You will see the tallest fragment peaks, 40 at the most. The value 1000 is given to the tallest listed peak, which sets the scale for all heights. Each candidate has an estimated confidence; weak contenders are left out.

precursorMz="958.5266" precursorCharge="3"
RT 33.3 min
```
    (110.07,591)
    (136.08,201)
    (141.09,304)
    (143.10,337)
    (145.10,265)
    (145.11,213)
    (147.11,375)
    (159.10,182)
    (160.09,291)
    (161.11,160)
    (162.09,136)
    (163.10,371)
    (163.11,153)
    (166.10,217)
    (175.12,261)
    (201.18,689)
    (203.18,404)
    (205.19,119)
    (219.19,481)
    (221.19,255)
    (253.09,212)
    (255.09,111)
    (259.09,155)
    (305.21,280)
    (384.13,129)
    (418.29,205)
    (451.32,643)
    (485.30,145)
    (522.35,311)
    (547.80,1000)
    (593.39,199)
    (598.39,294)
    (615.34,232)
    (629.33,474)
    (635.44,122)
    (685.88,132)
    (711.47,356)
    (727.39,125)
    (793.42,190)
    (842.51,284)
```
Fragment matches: 110.07 = immonium H, 136.08 = immonium Y, 253.09 = int. HD, 384.13 = int. MHD, 451.32 = y1, 485.30 = b2-H2O, 522.35 = y2, 547.80 = b7-H2O 2+, 598.39 = b3-H2O, 629.33 = b8-H2O 2+, 635.44 = y3, 685.88 = b9-H2O 2+, 711.47 = b4-H2O, 793.42 = b12-H2O 2+, 842.51 = b5-H2O
Possible sequences:
1) [iTRAQ8plex]-TPIIMHDYLTGGFTANTTLAK[iTRAQ8plex], 60%
Measured neutral mass: 2872.558 Da

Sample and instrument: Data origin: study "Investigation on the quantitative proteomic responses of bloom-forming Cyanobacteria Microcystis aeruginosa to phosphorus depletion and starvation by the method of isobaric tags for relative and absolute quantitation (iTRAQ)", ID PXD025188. The sample comes from Microcystis aeruginosa. The sample: strain: FACHB-905; material: cells; medium: BG-11 with varied phosphorus; time: 7 days; mixed conditions: phosphorus 5.4 mg/L (2 replicates), 0.054 mg/L (3 replicates), 0 mg/L (3 replicates); fraction: SCX fraction 9. Digestion protease: trypsin. Instrument = Q Exactive HF; fragmentation = HCD.